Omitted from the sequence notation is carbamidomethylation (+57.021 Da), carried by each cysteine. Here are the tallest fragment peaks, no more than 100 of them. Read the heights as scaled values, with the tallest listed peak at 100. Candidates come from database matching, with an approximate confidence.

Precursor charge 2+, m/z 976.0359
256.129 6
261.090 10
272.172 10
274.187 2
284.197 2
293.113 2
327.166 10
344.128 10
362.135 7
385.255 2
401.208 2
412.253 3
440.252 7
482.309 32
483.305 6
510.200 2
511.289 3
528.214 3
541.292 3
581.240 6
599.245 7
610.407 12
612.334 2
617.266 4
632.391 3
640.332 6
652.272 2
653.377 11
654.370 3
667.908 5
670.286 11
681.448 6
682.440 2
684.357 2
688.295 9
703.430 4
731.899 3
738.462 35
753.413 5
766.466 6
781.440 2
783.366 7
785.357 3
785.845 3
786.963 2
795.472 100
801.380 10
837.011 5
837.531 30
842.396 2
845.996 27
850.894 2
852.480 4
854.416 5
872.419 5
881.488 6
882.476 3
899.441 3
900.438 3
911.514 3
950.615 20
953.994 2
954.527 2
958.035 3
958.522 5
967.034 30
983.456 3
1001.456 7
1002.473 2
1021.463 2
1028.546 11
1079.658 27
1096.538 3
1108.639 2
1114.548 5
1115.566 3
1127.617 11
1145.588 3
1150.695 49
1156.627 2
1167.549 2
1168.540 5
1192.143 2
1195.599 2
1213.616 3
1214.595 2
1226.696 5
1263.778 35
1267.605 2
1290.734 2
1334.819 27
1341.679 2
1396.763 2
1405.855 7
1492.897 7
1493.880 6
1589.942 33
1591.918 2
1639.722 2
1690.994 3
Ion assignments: 256.13: internal PSA, 261.09: b2, 272.17: y2, 327.17: internal PSAA, 344.13: b3-18, 362.14: b3, 385.26: y3, 440.25: internal PSAAL, 482.31: y4, 511.29: internal PSAALA, 528.21: b5-18, 599.25: b6-18, 610.41: y5, 617.27: b6, 632.39: y12^2+, 667.91: y13^2+, 670.29: b7-18, 681.45: y6, 688.30: b7, 703.43: y14^2+, 738.46: y7, 783.37: b8-18, 786.96: y16-17^2+, 795.47: y16^2+, 801.38: b8, 837.53: y8, 846.00: y17^2+, 854.42: b9-18, 872.42: b9, 911.51: y18^2+, 950.62: y9, 967.03: precursor-18^2+, 983.46: b10-18, 1001.46: b10, 1079.66: y10, 1096.54: b11-18, 1114.55: b11, 1150.70: y11, 1195.60: b12-18, 1213.62: b12, 1263.78: y12, 1334.82: y13, 1341.68: b14, 1405.86: y14, 1492.90: y15, 1589.94: y16, 1690.99: y17
Suggested sequence: EMTPSAALAEIVGAKPLPR
Confidence in the match: almost certain, 99%
Modifications: none | Chemical formula: C86H147N23O26S | Mass error: -1.8 ppm | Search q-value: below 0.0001 | Protein: DNA topoisomerase domain protein (MXAN_1532, Q1DC39) | Taxon: Myxococcus xanthus | Precursor neutral mass: 1950.057 Da | Stretches of unproven order: P18-R19
Further peaks fit a co-eluting peptide: YAHVTNNVAEDNTTGLVVFDLPGNPIR (3+, m/z 976.16): 653.38: y6, 881.49: y8, 899.44: b8, 1028.55: y9, 1127.62: y10, 1226.70: y11

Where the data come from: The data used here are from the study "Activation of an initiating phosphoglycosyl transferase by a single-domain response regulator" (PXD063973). Derived from Myxococcus xanthus DK 1622. The sample: strain: DK1622 background; material: cells. Proteins were subjected to digestion with trypsin. Recorded with HCD fragmentation (instrument: Orbitrap Exploris 480).